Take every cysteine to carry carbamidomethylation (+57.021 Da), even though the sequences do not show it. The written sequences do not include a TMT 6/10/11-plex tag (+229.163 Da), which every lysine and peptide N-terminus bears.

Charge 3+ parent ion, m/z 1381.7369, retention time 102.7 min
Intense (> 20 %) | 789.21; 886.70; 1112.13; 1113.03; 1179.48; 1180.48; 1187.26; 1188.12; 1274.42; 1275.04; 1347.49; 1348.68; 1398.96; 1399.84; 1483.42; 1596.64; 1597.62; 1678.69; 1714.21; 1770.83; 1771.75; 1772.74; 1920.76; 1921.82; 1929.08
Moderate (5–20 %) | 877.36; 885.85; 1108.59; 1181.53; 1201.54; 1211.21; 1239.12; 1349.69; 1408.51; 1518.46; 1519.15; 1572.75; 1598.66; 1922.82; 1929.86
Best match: RVEFVTFAPAPPTQPPEEPVGAPAVQSILVAGEEDIR
Assignment confidence: 90%
Competing matches: none
Calculated monoisotopic mass: 4142.1891 Da
Error: -0.1 ppm
Bond coverage: 9 of 36
Protein: Transmembrane protein 132A (Tmem132a, Q922P8)
Protein positions: 957-993
Taxon: Mus musculus
Neutral mass: 4142.189 Da
Fragment matches: y7 at 789.21, b14++ at 885.85, b7 at 1108.59, b18++ at 1112.13, b8 at 1179.48, y23++ at 1187.26, y11 at 1201.54, b21++ at 1239.12, b22++ at 1274.42, b10 at 1347.49, y27++ at 1398.96, y30++ at 1518.46, y15 at 1596.64, b14 at 1770.83, y19 at 1920.76, y19 isotope at 1921.82

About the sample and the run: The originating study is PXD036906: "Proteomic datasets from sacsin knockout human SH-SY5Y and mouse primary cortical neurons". The sample is from Mus musculus. Peptides were produced with trypsin as the protease. The spectra were recorded with CID fragmentation. The fragment scans are low resolution (about ±0.5 m/z).